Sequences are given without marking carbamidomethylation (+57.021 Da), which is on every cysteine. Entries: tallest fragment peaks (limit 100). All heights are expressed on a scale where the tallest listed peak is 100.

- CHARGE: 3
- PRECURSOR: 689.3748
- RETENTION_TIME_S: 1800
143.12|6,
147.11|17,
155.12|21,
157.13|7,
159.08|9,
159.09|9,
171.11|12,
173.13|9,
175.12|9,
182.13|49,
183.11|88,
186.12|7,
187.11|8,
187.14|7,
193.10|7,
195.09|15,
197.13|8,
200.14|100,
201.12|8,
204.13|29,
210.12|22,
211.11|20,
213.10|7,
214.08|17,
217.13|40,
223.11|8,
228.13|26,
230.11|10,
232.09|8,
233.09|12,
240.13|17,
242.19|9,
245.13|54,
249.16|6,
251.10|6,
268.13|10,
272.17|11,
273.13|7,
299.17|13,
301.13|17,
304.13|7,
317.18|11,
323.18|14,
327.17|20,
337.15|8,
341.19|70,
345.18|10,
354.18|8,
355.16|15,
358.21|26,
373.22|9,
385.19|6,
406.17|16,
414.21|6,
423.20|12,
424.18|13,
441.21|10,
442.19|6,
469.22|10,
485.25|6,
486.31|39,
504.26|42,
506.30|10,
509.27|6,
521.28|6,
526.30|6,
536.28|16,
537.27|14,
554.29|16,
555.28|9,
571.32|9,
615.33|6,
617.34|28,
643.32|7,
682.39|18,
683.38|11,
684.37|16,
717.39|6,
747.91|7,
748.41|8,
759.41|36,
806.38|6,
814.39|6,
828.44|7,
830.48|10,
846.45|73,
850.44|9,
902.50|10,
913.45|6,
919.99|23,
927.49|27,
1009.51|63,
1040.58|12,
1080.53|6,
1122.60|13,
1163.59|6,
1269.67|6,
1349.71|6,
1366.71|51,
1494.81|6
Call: QVGSSIKPFIYSAALYHGK (confidence 99%)
Chemical formula: C97H148N24O26
Calculated monoisotopic mass: 2065.0997 Da
Share of listed intensity explained: 73%
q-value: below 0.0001
Protein match: Penicillin-binding protein 1A (mrcA, B6EM36)
Protein positions: 472-490
Taxon: Aliivibrio salmonicida
Precursor neutral mass: 2065.103 Da
Peak assignments: 147.11 (y1); 159.08 (int. SA); 173.13 (int. SI-CO); 183.11 (int. SI-H2O); 186.12 (y2-H2O); 187.11 (y2-NH3); 195.09 (int. HG); 200.14 (a2); 201.12 (int. SI); 204.13 (y2); 210.12 (b2-H2O); 211.11 (b2-NH3); 214.08 (int. GSS-H2O); 217.13 (int. PF-CO); 223.11 (int. YS-CO); 228.13 (b2); 230.11 (int. SAA); 232.09 (int. GSS); 233.09 (int. YS-H2O); 242.19 (int. IK); 245.13 (int. PF); 251.10 (int. YS); 268.13 (b3-NH3); 273.13 (int. YH-CO); 301.13 (int. YH); 323.18 (y3-H2O); 341.19 (y3); 345.18 (int. GSSI); 354.18 (b4-H2O); 355.16 (b4-NH3); 358.21 (int. PFI); 373.22 (int. KPF); 414.21 (int. LYH); 441.21 (b5-H2O); 442.19 (b5-NH3); 485.25 (int. ALYH); 486.31 (int. IKPF); 504.26 (y4); 521.28 (int. PFIY); 554.29 (b6-H2O); 555.28 (b6-NH3); 617.34 (y5); 682.39 (b7-H2O); 747.91 (y13(2+)); 748.41 (y13(2+) iso1); 759.41 (y7); 828.44 (y8-H2O); 846.45 (y8); 919.99 (y17(2+)); 927.49 (b9-NH3); 1009.51 (y9); 1040.58 (b10-NH3); 1122.60 (y10); 1269.67 (y11); 1366.71 (y12); 1494.81 (y13)

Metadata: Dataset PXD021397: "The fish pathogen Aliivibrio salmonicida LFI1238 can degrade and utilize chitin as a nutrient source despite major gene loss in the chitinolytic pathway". The biological material was derived from Aliivibrio salmonicida LFI1238. Sample details: strain: LFI1238; medium: minimal medium with 1% beta-chitin as sole carbon source; time: mid-exponential phase. Digested with trypsin. Instrument and fragmentation method: Q Exactive, HCD.